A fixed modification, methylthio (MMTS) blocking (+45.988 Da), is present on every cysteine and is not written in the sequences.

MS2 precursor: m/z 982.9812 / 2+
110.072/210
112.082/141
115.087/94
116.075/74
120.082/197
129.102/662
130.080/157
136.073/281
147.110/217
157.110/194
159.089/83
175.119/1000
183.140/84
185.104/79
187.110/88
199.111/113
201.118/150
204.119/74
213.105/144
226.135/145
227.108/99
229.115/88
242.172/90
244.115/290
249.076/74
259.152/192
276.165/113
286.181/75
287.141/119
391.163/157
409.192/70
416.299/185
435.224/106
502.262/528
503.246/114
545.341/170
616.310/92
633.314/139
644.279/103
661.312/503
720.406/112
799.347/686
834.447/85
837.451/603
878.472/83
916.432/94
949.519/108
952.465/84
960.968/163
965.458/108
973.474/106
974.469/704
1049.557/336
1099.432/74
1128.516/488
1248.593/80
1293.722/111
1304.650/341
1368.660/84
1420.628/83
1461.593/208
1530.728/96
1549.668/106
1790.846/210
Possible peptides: {"RFMPEPGTPDYEELKR": 0.99}
PTMs: none
Formula: C87H133N23O27S
Theoretical neutral mass: 1963.9462 Da
Intensity explained: 43%
Backbone bonds with an ion: 8 of 15
Neutral mass: 1963.948 Da
Identified fragments:
120.082  imm F
157.110  y1-18
175.119  y1
416.299  y3
435.224  b3
545.341  y4
633.314  a5
644.279  b5-17
661.312  b5
837.451  y6
916.432  b8
952.465  y7
974.469  parent-17^2
1128.516  b10
1304.650  y11
1420.628  b12
1530.728  y13
1549.668  b13
1790.846  b15

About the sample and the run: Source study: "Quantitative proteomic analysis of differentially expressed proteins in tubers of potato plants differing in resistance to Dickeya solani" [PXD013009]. This one is from Solanum tuberosum. Cleavage enzyme: trypsin. Which instrument? Q Exactive.